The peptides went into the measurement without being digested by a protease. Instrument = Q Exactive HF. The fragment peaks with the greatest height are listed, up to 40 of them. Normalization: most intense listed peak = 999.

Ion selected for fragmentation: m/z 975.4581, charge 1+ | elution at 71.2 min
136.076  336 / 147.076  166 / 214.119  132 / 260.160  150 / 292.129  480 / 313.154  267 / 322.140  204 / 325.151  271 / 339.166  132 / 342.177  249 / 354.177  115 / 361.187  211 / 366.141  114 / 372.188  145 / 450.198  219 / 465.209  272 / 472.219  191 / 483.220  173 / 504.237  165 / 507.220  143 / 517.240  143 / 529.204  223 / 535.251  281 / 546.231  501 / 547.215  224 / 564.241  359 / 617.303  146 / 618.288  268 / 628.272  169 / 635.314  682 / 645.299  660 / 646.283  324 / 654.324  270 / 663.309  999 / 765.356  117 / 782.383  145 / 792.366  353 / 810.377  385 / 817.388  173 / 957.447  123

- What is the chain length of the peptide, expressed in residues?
  Its length is 9 residues.

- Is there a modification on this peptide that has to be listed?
  The answer is no.

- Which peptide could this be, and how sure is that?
  1) SAYQGGVFF, probability 99%

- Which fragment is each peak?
  Imm-Y at 136.076, int(GGV) at 214.119, int(YQ) at 292.129, y2 at 313.154, b3 at 322.140, int(QGGV) at 342.177, int(GGVF) at 361.187, b4 at 450.198, b5 at 507.220, b6-18 at 546.231, b6-17 at 547.215, b6 at 564.241, a7 at 635.314, b7-18 at 645.299, b7-17 at 646.283, y6 at 654.324, b7 at 663.309, a8 at 782.383, b8-18 at 792.366, b8 at 810.377, y7 at 817.388, precursor-18 at 957.447

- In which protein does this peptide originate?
  Ubiquitin-conjugating enzyme E2 D1 (UBE2D1, P51668, Homo sapiens), residues 43 to 51.

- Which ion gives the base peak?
  The peak at m/z 663.309 is b7: the first 7 residues (SAYQGGV), charge 1+.

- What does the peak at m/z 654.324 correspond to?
  That's y6 at m/z 654.324, in other words the last 6 residues (QGGVFF), charge 1+.